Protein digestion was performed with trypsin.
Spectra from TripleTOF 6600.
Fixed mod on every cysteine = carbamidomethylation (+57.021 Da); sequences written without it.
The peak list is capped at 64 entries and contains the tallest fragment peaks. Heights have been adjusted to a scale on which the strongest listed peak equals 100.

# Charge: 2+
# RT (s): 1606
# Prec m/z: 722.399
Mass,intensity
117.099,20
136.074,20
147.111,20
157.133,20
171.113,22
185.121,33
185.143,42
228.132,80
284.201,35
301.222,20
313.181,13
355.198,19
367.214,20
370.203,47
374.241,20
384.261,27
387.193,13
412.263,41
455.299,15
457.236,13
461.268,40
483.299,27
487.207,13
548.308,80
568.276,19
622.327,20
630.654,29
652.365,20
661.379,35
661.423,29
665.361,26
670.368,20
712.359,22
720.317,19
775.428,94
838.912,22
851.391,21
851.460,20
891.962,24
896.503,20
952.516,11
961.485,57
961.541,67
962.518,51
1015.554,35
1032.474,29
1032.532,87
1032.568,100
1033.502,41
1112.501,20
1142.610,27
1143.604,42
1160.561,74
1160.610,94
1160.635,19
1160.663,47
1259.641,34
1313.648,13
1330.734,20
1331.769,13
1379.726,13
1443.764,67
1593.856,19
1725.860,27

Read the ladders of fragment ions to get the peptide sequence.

A precursor at m/z 722.399 with charge 2+ means a neutral mass of 1442.783 Da.

y series, read from the C-terminus, starting from water plus a proton (19.018):
y1 147.111: +128.093 = K
y3 374.241: +227.130 = a gap consistent with A + R, or L/I + N, or Q + V
y4 461.268: +87.027 = S
y5 548.308: +87.040 = S
y6 661.379: +113.071 = L/I
y7 775.428: +114.049 = N
y9 1032.532: +257.104 = a gap consistent with A + W, or E + Q
y10 1160.610: +128.078 = Q
y12 1330.734: +170.124 = a gap consistent with A + V, or G + L/I
Interval from the last y ion to the full peptide (MH+): 113.06 = L/I

For the b series, read from the N-terminus and start from a proton (1.007):
b(n) 284.201: +283.194 = residues left unassigned
b(n) 412.263: +128.062 = Q
b(n) 483.299: +71.036 = A
b(n) 896.503: +413.204 = residues left unassigned

Joining the ladders at b 483.299 and y 775.428: 186.07 = W

That gives L{170.124}QAWNLSS{227.130}K; these steps do not settle the rest. L is written for L/I.

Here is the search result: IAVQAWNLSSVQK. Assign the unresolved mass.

170.124 = AV (calculated 170.106)
227.130 = VQ (calculated 227.127)
The peptide's calculated mass is 1442.788 Da.

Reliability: almost certain, 99%
Peaks accounted for:
147.11,y1
374.24,y3
461.27,y4
548.31,y5
661.38,y6
775.43,y7
1032.53,y9
1160.61,y10
1330.73,y12
284.20,b3
412.26,b4
483.30,b5
896.50,b8
1142.61,y10-H2O
157.13,a2
384.26,a4
455.30,a5